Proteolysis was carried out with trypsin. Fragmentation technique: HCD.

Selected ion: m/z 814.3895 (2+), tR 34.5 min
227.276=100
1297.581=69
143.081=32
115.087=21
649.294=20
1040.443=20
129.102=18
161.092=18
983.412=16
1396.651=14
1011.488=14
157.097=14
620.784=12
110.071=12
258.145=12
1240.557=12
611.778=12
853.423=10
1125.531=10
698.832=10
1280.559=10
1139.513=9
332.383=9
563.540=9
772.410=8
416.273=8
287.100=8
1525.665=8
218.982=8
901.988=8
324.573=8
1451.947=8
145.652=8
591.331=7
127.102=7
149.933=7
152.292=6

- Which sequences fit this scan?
  GVTPVHFDSANDGVAAA
Estimated probability: 99%
Other candidates: none close

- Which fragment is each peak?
  m/z 110.071: Imm-H
m/z 129.102: a2
m/z 143.081: y2-H2O
m/z 157.097: b2
m/z 161.092: y2
m/z 258.145: b3
m/z 287.100: internal NDG
m/z 591.331: b6
m/z 611.778: b12-H2O(2+)
m/z 620.784: b12(2+)
m/z 649.294: b13(2+)
m/z 698.832: b14(2+)
m/z 853.423: b8
m/z 1011.488: b10
m/z 1125.531: b11
m/z 1240.557: b12
m/z 1280.559: b13-NH3
m/z 1297.581: b13
m/z 1396.651: b14

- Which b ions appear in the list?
  b2, b3, b6, b8, b10, b11, b12, b13 and b14.

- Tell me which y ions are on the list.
  y2.

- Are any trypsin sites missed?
  No site was missed.